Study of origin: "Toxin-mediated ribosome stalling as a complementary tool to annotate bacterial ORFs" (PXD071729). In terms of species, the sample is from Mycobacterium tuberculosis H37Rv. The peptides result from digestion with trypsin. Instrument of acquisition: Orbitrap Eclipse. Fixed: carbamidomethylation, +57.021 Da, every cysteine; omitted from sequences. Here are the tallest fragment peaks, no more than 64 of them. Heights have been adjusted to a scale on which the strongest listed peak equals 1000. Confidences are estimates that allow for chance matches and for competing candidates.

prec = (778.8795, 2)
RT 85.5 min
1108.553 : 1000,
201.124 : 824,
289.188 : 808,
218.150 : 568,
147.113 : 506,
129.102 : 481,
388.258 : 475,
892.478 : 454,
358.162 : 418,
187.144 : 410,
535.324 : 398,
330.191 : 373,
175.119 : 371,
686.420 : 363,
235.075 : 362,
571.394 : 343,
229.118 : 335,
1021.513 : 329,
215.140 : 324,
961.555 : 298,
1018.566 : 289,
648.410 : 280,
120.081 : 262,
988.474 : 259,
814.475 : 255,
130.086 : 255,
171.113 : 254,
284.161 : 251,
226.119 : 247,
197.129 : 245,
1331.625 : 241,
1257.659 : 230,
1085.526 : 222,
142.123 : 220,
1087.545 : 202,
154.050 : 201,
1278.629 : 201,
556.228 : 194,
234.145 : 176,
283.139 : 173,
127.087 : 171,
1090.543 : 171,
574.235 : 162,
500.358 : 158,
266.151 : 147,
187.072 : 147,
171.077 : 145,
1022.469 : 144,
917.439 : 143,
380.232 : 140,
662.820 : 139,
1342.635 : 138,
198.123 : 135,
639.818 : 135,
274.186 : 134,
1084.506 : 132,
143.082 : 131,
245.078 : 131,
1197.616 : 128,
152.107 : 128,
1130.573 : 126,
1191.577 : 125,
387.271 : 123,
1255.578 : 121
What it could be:
- LTSM(ox)SEDELFVAAK, 0.99
Mods: oxidation on M4; Monoisotopic mass: 1555.7440 Da; Mass error: +0.3 ppm; Share of listed intensity explained: 56%; Bonds covered: 11 of 13; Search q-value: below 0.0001; Order not fixed by the main ion series: L1-T2, D7-E8
Ions assigned: {"147.113": "y1", "218.150": "y2", "289.188": "y3", "388.258": "y4", "535.324": "y5", "648.410": "y6", "892.478": "y8", "1021.513": "y9", "1108.553": "y10", "1255.578": "y11", "1342.635": "y12", "215.140": "b2", "129.102": "y1-H2O", "130.086": "y1-NH3", "201.124": "y2-NH3", "1090.543": "y10-H2O", "1278.629": "y12-CH4SO", "197.129": "b2-H2O", "284.161": "b3-H2O", "187.144": "a2", "143.082": "internal AA", "171.113": "internal VA", "235.075": "internal SM(ox)", "245.078": "internal ED", "358.162": "internal DEL", "120.081": "imm(F)"}